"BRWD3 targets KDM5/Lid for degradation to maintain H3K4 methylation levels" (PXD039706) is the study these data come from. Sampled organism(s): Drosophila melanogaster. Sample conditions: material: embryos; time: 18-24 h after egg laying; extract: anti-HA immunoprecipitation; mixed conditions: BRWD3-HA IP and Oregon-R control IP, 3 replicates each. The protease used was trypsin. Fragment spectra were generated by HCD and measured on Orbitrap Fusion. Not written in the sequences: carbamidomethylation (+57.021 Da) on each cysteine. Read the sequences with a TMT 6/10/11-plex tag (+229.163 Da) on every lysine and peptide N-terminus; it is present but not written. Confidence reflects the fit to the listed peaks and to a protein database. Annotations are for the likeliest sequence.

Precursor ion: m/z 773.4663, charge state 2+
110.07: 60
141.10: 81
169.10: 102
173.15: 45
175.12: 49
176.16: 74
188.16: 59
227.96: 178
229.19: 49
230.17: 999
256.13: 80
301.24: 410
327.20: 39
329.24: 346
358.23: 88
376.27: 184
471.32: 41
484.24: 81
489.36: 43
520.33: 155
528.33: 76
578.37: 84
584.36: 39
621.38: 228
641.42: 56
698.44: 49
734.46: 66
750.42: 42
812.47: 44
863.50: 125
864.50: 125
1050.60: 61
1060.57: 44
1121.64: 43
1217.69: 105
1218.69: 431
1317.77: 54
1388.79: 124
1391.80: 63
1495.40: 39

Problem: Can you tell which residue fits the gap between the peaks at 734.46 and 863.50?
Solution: Observed difference: 129.04. Matching residue: glutamate (E). Residue mass: 129.04.

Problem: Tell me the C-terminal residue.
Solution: Lysine, written K.

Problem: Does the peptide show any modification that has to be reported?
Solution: No modification to report.

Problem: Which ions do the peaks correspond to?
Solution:
230.17 whole tag
256.13 internal PAS
301.24 a1
329.24 b1
376.27 y1
484.24 internal PASVE
520.33 y3
584.36 b4
621.38 y4
734.46 y5
812.47 b6
863.50 y6
864.50 y6 M+1
1217.69 y10

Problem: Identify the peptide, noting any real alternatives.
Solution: VPASVEITGSK
Est. probability: 0.99
Runners-up: none in contention

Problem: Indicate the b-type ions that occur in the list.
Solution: b1, b4 and b6.